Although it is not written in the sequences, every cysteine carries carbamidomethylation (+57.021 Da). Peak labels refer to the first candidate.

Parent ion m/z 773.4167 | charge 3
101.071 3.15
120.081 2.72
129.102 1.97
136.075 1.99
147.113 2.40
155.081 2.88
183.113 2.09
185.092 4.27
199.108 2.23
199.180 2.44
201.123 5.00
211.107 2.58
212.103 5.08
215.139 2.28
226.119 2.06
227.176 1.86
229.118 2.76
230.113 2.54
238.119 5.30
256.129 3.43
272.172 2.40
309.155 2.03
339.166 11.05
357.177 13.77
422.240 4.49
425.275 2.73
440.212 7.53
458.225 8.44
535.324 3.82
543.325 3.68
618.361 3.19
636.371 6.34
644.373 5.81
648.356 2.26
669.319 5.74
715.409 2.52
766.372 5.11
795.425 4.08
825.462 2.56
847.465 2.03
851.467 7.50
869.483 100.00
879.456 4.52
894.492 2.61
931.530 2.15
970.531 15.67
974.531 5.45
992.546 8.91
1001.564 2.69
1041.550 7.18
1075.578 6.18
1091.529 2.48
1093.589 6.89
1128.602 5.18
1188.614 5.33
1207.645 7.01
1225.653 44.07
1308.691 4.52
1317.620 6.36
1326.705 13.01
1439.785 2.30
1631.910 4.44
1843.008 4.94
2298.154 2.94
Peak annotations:
m/z 869.483: y9
m/z 1225.653: y13
m/z 970.531: y10
m/z 357.177: b3
m/z 1326.705: y14
m/z 339.166: b3-H2O
m/z 992.546: b9
m/z 458.225: b4
m/z 440.212: b4-H2O
m/z 851.467: y9-H2O
m/z 1207.645: y13-H2O
m/z 1093.589: b10
m/z 636.371: internal PNPLLT
m/z 1075.578: b10-H2O
m/z 644.373: y6
m/z 669.319: b6
m/z 974.531: b9-H2O
m/z 238.119: internal PSA-H2O
m/z 1128.602: y12
m/z 766.372: b7
m/z 212.103: internal PN
m/z 201.123: a2
m/z 1843.008: y19-H2O
m/z 879.456: b8
m/z 1308.691: y14-H2O
m/z 422.240: internal PNPL
m/z 1631.910: y17-H2O
m/z 185.092: internal PS
m/z 535.324: internal PNPLL
m/z 543.325: y5
m/z 256.129: internal PSA
m/z 101.071: Imm-Q
m/z 155.081: internal PG
m/z 229.118: b2
m/z 425.275: internal PLLT
m/z 211.107: b2-H2O
m/z 825.462: y17++
m/z 230.113: internal QT
m/z 715.409: y7
m/z 199.180: internal LL-CO
m/z 272.172: y2
m/z 1439.785: y15
m/z 215.139: internal LT
m/z 199.108: internal TP
m/z 226.119: internal PGA
m/z 309.155: internal PNP
m/z 227.176: internal LL
Candidate peptides: {"EVQTPNPLLTPSATPGATGLTPR": 0.99}
Modified residues: none
Molecular formula: C101H168N28O34
Monoisotopic mass: 2317.2278 Da
Backbone bonds with an ion: 15 of 22
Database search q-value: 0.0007
Residues whose order the peaks leave open: E1-V2, P5-N6, S12-A13, P15-G16, G19-T21, P22-R23

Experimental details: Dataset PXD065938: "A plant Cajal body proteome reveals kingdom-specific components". Sample origin: Nicotiana benthamiana. Formaldehyde-fixed leaves; FANS then FAPS of CoilinA-GFP particles, ultracentrifugation; or TurboID biotin labelling with streptavidin enrichment. SDS-PAGE in-gel digestion, C18 StageTips; nanoLC-MS/MS on Exploris 480 (top20 HCD) or Q Exactive HF (top7). Sample conditions: material: leaf nuclear fractions and isolated Cajal bodies; extract: fluorescence-activated sorted nuclei and particles, crosslink reversed; method: label-free, Orbitrap Exploris 480, top20 HCD; pooled peak list. Digest: trypsin. These are deconvoluted peaks, so an ion of higher charge, the precursor included, can appear at its 1+ m/z.